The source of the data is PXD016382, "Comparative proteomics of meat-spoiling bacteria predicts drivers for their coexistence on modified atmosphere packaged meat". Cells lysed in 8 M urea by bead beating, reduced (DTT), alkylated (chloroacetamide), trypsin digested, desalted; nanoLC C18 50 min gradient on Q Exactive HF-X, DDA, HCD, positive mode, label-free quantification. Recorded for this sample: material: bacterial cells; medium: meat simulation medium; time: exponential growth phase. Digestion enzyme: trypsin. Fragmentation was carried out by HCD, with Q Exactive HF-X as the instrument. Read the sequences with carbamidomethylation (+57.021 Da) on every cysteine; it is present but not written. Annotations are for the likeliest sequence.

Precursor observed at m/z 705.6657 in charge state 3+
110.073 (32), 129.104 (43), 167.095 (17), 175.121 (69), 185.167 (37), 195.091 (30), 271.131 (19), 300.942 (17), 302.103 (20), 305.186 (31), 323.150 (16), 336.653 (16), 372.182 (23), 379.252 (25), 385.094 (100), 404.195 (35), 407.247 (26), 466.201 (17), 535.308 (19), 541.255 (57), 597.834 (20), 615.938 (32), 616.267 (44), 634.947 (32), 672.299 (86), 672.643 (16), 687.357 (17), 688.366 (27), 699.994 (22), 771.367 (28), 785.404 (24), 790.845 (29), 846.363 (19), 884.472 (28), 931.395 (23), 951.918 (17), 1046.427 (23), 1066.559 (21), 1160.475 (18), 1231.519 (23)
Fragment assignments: 110.07 Imm-H | 167.10 int. GH-CO | 175.12 y1 | 185.17 a2 | 195.09 int. GH | 271.13 y4^2 | 323.15 int. GHQ | 336.65 y5^2 | 379.25 a4 | 404.20 y3 | 407.25 b4 | 466.20 y7^2 | 535.31 b5 | 541.26 y4 | 615.94 y15^3 | 616.27 y10^2 | 634.95 y16^3 | 672.30 y5 | 672.64 y17^3 | 699.99 precursor-NH3^3 | 771.37 y6 | 785.40 b7 | 790.85 y13^2 | 846.36 y14-NH3^2 | 884.47 b8 | 931.40 y7 | 951.92 y16^2 | 1046.43 y8 | 1160.48 y9 | 1231.52 y10
Peptide: VLGHQSYVANDCVMHNDR, probability 99%
Elemental formula: C87H135N29O29S2
Theoretical neutral mass: 2113.9422 Da
Error: +15.6 ppm
Share of listed intensity explained: 73%
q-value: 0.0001
Species: Brochothrix thermosphacta